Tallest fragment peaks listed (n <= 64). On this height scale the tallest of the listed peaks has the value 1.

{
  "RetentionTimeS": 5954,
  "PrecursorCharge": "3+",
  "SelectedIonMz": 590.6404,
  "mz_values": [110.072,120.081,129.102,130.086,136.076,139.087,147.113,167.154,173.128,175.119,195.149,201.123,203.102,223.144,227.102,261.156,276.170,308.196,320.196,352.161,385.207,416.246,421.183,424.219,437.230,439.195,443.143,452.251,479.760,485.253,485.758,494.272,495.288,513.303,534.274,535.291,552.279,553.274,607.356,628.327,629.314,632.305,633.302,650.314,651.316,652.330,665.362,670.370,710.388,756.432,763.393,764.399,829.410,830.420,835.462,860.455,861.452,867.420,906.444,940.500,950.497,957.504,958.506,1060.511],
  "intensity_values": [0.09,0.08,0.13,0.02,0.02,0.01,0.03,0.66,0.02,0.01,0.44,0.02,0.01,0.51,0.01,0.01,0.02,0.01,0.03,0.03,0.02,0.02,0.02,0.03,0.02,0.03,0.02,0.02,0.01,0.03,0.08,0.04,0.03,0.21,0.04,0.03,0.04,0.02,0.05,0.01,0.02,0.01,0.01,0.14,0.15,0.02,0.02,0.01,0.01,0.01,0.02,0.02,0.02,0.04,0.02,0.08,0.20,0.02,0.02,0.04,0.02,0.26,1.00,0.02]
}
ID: (+27.99)-SVHSLISDFKDPPTAK
How sure: weak
Competing matches: S(+27.99)VHSLISDFKDPPTAK (very weak)
The site of the modification is ambiguous.
Peak labels (top candidate):
m/z 110.072: imm H
m/z 120.081: imm F
m/z 129.102: y1-H2O
m/z 130.086: y1-NH3
m/z 147.113: y1
m/z 201.123: y2-NH3
m/z 352.161: b3
m/z 416.246: y4
m/z 421.183: b4-H2O
m/z 439.195: b4
m/z 452.251: y8^2+
m/z 495.288: y5-H2O
m/z 513.303: y5
m/z 534.274: b5-H2O
m/z 552.279: b5
m/z 553.274: y10^2+
m/z 628.327: y6
m/z 629.314: b11^2+
m/z 665.362: b6
m/z 756.432: y7
m/z 867.420: b8

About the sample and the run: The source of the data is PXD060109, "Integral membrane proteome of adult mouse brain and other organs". Sampled organism(s): Mus musculus. Recorded for this sample: genotype: wild type; material: forebrain; extract: integral membrane fraction (carbonate-extracted); time: adult. Protease for the digest: trypsin.